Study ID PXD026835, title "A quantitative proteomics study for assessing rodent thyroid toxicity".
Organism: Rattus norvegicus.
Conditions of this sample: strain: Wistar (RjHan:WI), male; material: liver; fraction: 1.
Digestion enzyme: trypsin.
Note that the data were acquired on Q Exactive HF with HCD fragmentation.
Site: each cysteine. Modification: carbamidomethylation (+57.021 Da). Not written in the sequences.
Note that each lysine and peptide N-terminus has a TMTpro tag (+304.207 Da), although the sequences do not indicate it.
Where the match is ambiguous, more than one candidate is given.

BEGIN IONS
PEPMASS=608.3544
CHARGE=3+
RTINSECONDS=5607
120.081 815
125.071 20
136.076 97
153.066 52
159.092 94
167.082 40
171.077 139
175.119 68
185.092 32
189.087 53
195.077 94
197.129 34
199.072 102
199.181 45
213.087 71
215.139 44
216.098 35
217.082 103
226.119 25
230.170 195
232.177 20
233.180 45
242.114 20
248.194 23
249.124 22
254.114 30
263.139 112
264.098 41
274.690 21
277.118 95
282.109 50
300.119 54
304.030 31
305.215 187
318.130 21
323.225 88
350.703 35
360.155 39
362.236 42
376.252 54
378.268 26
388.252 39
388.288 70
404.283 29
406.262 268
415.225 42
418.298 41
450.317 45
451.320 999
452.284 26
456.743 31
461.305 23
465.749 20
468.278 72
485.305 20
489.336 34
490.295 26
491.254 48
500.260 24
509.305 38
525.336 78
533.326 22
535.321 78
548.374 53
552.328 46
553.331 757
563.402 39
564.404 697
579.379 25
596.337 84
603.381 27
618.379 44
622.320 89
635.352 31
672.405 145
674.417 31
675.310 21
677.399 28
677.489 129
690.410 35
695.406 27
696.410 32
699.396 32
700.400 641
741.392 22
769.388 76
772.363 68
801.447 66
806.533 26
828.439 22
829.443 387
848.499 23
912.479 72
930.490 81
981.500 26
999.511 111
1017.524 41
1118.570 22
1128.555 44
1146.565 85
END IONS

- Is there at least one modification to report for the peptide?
  No, none to report.

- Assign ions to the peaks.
  451.320,y1
564.404,y2
677.489,y3
806.533,y4
406.262,b1
553.331,b2
700.400,b3
829.443,b4
930.490,b5
1017.524,b6
1146.565,b7
535.321,b2-H2O
912.479,b5-H2O
999.511,b6-H2O
1128.555,b7-H2O
378.268,a1
525.336,a2
672.405,a3
801.447,a4
1118.570,a7
171.077,int. TS-H2O
189.087,int. TS
199.072,int. SE-H2O
217.082,int. SE
249.124,int. FE-CO
277.118,int. FE
300.119,int. ETS-H2O
318.130,int. ETS
120.081,immonium F
305.215,intact tag

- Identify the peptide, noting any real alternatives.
    TFFETSEILK	0.99

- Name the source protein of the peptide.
  UDP-glucuronosyltransferase (Ugt1a5, Q8VD45), residues 106 to 115.

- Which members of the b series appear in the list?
  b1, b2, b3, b4, b5, b6 and b7.

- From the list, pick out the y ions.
  y1, y2, y3 and y4.

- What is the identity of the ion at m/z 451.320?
  m/z 451.320, ion y1, the last residue (K), charge 1+.